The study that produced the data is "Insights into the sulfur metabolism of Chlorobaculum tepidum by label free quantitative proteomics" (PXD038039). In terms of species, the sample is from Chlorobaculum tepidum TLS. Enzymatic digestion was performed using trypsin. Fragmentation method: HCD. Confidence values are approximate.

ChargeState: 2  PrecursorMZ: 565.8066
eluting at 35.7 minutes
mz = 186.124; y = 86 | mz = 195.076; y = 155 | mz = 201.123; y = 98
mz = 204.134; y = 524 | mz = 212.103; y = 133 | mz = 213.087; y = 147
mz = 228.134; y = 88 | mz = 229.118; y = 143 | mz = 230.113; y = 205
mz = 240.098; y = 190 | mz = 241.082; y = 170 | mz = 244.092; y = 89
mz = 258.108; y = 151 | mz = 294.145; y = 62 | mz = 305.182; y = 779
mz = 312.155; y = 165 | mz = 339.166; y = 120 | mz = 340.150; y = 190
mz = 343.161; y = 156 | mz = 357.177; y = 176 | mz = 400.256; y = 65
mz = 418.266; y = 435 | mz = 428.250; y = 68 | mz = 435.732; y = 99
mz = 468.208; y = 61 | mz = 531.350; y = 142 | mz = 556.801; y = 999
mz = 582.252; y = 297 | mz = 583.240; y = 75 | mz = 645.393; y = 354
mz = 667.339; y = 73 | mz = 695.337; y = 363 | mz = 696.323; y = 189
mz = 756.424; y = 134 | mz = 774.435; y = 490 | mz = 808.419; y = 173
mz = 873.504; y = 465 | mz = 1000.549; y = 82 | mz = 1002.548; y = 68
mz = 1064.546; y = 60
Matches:
1) QEVENILTGK [confident, 99%]
Modified residues: none | Bond coverage: 8 of 9 | Protein: Phospho-2-dehydro-3-deoxyheptonate aldolase (aroF, Q8KDR4) | Protein's organism: Chlorobaculum tepidum | Residues the ladder does not order: G9-K10
Identified fragments:
204.134	y2+
305.182	y3+
418.266	y4+
531.350	y5+
645.393	y6+
774.435	y7+
873.504	y8+
1002.548	y9+
258.108	b2+
357.177	b3+
186.124	y2-H2O+
400.256	y4-H2O+
756.424	y7-H2O+
428.250	y8-H2O++
240.098	b2-H2O+
241.082	b2-NH3+
339.166	b3-H2O+
340.150	b3-NH3+
468.208	b4-H2O+
582.252	b5-H2O+
583.240	b5-NH3+
695.337	b6-H2O+
696.323	b6-NH3+
808.419	b7-H2O+
230.113	a2+
556.801	precursor-H2O++
201.123	int. EV-CO
228.134	int. NI
229.118	int. EV
244.092	int. EN
343.161	int. VEN